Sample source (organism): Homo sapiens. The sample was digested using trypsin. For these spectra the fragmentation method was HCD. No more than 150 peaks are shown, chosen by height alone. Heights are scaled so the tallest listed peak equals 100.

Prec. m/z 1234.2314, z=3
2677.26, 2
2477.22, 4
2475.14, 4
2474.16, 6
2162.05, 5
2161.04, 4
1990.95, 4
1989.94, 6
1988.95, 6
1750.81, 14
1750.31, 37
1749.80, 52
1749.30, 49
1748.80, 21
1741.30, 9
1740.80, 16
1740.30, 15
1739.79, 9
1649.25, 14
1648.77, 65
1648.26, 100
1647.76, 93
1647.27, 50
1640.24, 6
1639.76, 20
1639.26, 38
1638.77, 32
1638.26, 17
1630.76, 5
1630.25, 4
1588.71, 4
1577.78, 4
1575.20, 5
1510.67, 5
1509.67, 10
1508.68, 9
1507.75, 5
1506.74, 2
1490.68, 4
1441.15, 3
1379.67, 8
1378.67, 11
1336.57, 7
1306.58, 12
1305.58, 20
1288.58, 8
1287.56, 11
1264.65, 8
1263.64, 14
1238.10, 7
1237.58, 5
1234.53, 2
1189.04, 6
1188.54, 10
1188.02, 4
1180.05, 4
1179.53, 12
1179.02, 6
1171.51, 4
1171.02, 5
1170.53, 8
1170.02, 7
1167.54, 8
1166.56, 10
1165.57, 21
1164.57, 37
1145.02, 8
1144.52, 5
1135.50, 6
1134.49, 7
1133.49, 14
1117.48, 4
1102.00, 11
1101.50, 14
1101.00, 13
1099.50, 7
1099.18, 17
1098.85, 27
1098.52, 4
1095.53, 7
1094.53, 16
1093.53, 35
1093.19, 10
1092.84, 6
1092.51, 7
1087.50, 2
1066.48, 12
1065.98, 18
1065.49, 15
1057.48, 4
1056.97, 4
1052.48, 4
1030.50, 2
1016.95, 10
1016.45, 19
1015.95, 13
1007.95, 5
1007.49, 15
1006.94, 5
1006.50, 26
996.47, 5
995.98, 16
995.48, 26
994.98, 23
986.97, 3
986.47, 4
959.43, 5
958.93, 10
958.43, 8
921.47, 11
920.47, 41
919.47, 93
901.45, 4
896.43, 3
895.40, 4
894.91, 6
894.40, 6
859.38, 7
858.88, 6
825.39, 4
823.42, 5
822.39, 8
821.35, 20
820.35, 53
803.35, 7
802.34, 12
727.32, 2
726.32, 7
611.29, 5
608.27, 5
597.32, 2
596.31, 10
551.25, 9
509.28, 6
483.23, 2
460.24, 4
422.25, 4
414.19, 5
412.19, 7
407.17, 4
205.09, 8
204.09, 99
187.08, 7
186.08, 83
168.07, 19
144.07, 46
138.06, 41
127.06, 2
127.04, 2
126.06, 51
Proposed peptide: LHREFHHGPDPTDTAPGEQAQDVASSPPESSFQK selected as M+1
Certainty: 90%
Modifications: none; Chemical formula: C159H235N47O56; Theoretical neutral mass: 3698.6986 Da; Cleavages seen: 16 of 33; Protein match: Endoplasmic reticulum resident protein 44 (ERP44, Q9BS26); Species: Homo sapiens
Identified fragments: 407.17 -> internal-HGPD | 412.19 -> internal-PGEQ | 414.19 -> internal-EFH | 422.25 -> y3 | 460.24 -> y8^2 | 483.23 -> internal-PGEQA | 509.28 -> y4 | 551.25 -> internal-EFHH | 596.31 -> y5 | 597.32 -> y5 iso1 | 611.29 -> internal-PGEQAQ | 896.43 -> b16-NH3^2 | 901.45 -> y8-H2O | 919.47 -> y8 | 920.47 -> y8 iso1 | 921.47 -> y8 iso2 | 986.47 -> y19-NH3^2 | 994.98 -> y19^2 | 995.48 -> y19^2 iso1 | 995.98 -> y19^2 iso2 | 1006.50 -> y9 | 1030.50 -> y20^2 | 1093.53 -> y10 | 1094.53 -> y10 iso1 | 1095.53 -> y10 iso2 | 1164.57 -> y11 | 1165.57 -> y11 iso1 | 1180.05 -> y23-H2O^2 | 1237.58 -> y24^2 | 1263.64 -> y12 | 1264.65 -> y12 iso1 | 1378.67 -> y13 | 1379.67 -> y13 iso1 | 1506.74 -> y14 | 1507.75 -> y14 iso1 | 1577.78 -> y15 | 1638.26 -> y31-H2O^2 | 1638.77 -> y31-H2O^2 iso1 | 1639.26 -> y31-H2O^2 iso2 | 1639.76 -> y31-H2O^2 iso3 | 1647.27 -> y31^2 | 1647.76 -> y31^2 iso1 | 1648.26 -> y31^2 iso2 | 1648.77 -> y31^2 iso3 | 1988.95 -> y19 | 1989.94 -> y19 iso1 | 1990.95 -> y19 iso2 | 2161.04 -> y21 | 2162.05 -> y21 iso1 | 2474.16 -> y24 | 2677.26 -> b25-NH3